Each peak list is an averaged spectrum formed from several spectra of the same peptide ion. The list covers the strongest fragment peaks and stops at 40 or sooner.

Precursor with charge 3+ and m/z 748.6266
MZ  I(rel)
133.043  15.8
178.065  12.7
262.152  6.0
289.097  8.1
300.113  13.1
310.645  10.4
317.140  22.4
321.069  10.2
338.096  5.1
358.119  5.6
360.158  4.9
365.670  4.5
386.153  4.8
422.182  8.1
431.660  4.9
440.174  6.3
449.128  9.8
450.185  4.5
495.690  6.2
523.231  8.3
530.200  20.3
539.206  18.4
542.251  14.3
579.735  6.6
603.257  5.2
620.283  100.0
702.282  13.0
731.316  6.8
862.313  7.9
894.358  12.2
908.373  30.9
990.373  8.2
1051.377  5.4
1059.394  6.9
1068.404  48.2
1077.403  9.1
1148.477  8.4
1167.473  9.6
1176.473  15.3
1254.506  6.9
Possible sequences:
- C(cam)RPQC(cam)C(cam)QSVC(cam)C(cam)QPTC(cam)SR [0.99]
Mods: carbamidomethylation on C1, carbamidomethylation on C5, carbamidomethylation on C6, carbamidomethylation on C10, carbamidomethylation on C11 and carbamidomethylation on C15
Calculated mass: 2242.8581 Da
Matched intensity: 90%
Bond coverage: 12 of 16
Residues whose order the peaks leave open: C1-R2, P3-Q4, C11-Q12, S16-R17
Peak annotations:
262.152 y2+ +SR
422.182 y3+ +C(cam)
523.231 y4+ +T
620.283 y5+ +P
310.645 y5++
908.373 y7+ +C(cam)Q
1068.404 y8+ +C(cam)
1167.473 y9+ +V
1254.506 y10+ +S
317.140 b2+ +C(cam)R
542.251 b4+ +PQ
702.282 b5+ +C(cam)
862.313 b6+ +C(cam)
431.660 b6++
990.373 b7+ +Q
495.690 b7++
1077.403 b8+ +S
539.206 b8++
1176.473 b9+ +V
603.257 y5-NH3+
731.316 y6-NH3+
365.670 y6-H2O++
1051.377 y8-NH3+
300.113 b2-NH3+
1059.394 b8-H2O+
530.200 b8-H2O++
579.735 b9-H2O++
133.043 a1+
1148.477 a9+
289.097 int QC(cam)
321.069 int C(cam)C(cam)
386.153 int PQC(cam)
449.128 int QC(cam)C(cam)

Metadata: The material is from Homo sapiens. Peptides were fragmented with HCD.